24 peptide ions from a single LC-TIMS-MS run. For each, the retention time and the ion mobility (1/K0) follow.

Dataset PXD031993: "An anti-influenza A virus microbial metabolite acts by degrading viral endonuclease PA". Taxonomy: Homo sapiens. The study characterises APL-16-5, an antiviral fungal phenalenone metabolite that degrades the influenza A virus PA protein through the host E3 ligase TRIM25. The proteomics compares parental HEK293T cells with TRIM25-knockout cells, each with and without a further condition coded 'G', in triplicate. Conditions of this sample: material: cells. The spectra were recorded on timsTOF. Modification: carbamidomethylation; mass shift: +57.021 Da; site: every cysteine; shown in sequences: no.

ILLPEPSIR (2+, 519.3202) RT 51.0 min; 1/K0 = 0.872
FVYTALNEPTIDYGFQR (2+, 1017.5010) RT 66.1 min; 1/K0 = 1.179
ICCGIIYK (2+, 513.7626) RT 28.2 min; 1/K0 = 0.852
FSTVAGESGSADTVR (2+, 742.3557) RT 20.6 min; 1/K0 = 0.998
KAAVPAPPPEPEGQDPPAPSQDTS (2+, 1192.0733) RT 28.0 min; 1/K0 = 1.264
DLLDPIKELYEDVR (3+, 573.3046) RT 83.8 min; 1/K0 = 0.857
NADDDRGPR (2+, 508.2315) RT 2.1 min; 1/K0 = 0.837
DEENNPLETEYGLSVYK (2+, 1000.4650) RT 58.6 min; 1/K0 = 1.185
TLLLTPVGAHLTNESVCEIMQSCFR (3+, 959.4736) RT 79.4 min; 1/K0 = 1.022
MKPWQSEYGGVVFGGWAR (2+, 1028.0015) RT 64.2 min; 1/K0 = 1.210
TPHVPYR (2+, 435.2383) RT 10.4 min; 1/K0 = 0.822
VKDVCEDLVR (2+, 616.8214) RT 19.4 min; 1/K0 = 0.940
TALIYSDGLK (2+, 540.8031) RT 37.9 min; 1/K0 = 0.888
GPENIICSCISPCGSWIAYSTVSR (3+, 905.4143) RT 73.6 min; 1/K0 = 0.992
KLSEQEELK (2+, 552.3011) RT 8.6 min; 1/K0 = 0.912
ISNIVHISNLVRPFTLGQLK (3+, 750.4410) RT 68.6 min; 1/K0 = 0.951
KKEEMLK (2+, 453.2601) RT 4.5 min; 1/K0 = 0.810
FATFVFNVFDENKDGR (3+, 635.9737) RT 72.7 min; 1/K0 = 0.856
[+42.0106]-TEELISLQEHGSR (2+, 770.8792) RT 60.7 min; 1/K0 = 1.040
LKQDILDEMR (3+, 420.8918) RT 35.2 min; 1/K0 = 0.770
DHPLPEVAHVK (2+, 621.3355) RT 17.0 min; 1/K0 = 0.967
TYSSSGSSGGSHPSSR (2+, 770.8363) RT 6.5 min; 1/K0 = 1.040
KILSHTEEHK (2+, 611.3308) RT 1.9 min; 1/K0 = 0.924
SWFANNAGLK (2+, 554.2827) RT 40.9 min; 1/K0 = 0.879